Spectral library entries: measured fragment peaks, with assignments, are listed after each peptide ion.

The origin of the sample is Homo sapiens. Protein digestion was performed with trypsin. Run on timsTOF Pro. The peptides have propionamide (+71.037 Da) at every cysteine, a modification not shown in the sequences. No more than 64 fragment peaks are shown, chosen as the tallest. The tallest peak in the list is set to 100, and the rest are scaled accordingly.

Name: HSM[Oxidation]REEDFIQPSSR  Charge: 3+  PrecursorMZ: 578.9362
BEGIN PEAKS
(1734.7906 100%) <parent>,
(1716.7775 28%),
(446.2371 26%) <y4>,
(557.6035 24%) <parent-64^3>,
(1597.7225 20%) <y13>,
(558.2721 18%),
(1533.7257 17%) <y13-64>,
(574.2921 12%) <y5>,
(901.3444 10%) <b7>,
(573.9347 9%),
(837.3477 9%) <b7-64>,
(552.2640 8%),
(613.2858 8%),
(349.1854 7%) <y3>,
(1110.5743 7%),
(1048.4294 6%) <b8>,
(646.2941 6%),
(687.3832 6%) <y6>,
(658.3244 5%),
(442.1731 5%) <b7-18^2>,
(704.3523 5%),
(576.0291 5%),
(429.2114 5%) <y4-17>,
(505.1306 5%),
(721.8306 5%),
(524.7213 5%) <b8^2>,
(503.2599 4%),
(1049.4194 4%),
(567.0228 4%),
(1263.5938 4%),
(814.3852 4%),
(567.5957 4%),
(279.1830 4%),
(535.4969 4%),
(781.3793 4%),
(559.5615 4%),
(786.3699 4%),
(553.9868 4%),
(557.0136 4%),
(628.6425 4%),
(735.0287 4%),
(547.9100 4%),
(657.2787 4%) <b5>,
(525.5982 4%),
(677.2682 3%),
(464.2408 3%) <b4-64>,
(488.2075 3%),
(370.8702 3%),
(728.8538 3%),
(408.0602 3%),
(561.6904 3%),
(729.0193 3%),
(223.6194 3%) <y4^2>,
(573.7878 3%),
(589.7607 3%),
(692.0167 3%),
(525.2055 3%),
(561.0237 3%),
(580.7521 3%),
(694.3094 3%),
(538.1483 3%),
(549.2502 3%),
(376.6167 3%),
(645.8156 3%)
END PEAKS
Conf.: almost certain, 99%

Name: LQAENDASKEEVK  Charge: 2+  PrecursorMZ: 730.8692
BEGIN PEAKS
(1460.7238 100%) <parent>,
(1219.5764 79%) <y11>,
(1019.4984 22%) <y9>,
(1425.6876 18%),
(790.4299 18%) <y7>,
(666.3115 16%) <y12-17^2 isotope>,
(665.8159 14%) <y12-17^2>,
(1149.5436 12%) <y10 isotope>,
(1130.5251 12%) <y10-18>,
(1148.5420 11%) <y10>,
(674.3242 10%) <y12^2>,
(719.3989 10%) <y6>,
(1216.5483 10%),
(1073.4722 9%),
(504.2657 9%) <y4>,
(1202.5447 8%) <y11-17>,
(1407.6633 7%),
(974.4100 7%),
(313.1818 7%),
(242.1509 6%) <b2>,
(313.1902 6%) <b3>,
(722.3568 6%) <parent-17^2>,
(905.4473 6%) <y8>,
(665.3191 6%) <y12-18^2>,
(906.4629 5%),
(632.3710 5%),
(845.3683 5%),
(1086.5017 4%) <b10>,
(774.3314 4%),
(671.2973 4%) <b6>,
(430.1560 4%) <int AEND>,
(1215.5525 4%) <b11>,
(608.2742 4%) <b11^2>,
(557.2764 3%),
(1315.6206 3%),
(1001.4692 3%),
(594.7883 3%),
(632.3536 3%) <y5>,
(208.0955 3%),
(388.1540 3%),
(719.3770 2%),
(588.2260 2%),
(1219.5297 2%),
(525.2169 2%),
(905.4816 2%),
(1183.5619 2%),
(314.1727 2%),
(1202.5825 2%),
(413.1323 2%),
(545.2571 2%),
(976.4225 2%),
(958.3817 2%),
(611.8037 2%),
(486.2585 2%) <y4-18>,
(679.3188 2%),
(627.2733 2%),
(645.2833 2%),
(1331.5933 2%),
(829.3625 2%) <b8>,
(225.1263 2%) <b2-17>,
(612.2294 2%),
(387.2454 2%),
(416.2230 2%),
(544.7614 2%)
END PEAKS
Conf.: almost certain, 99%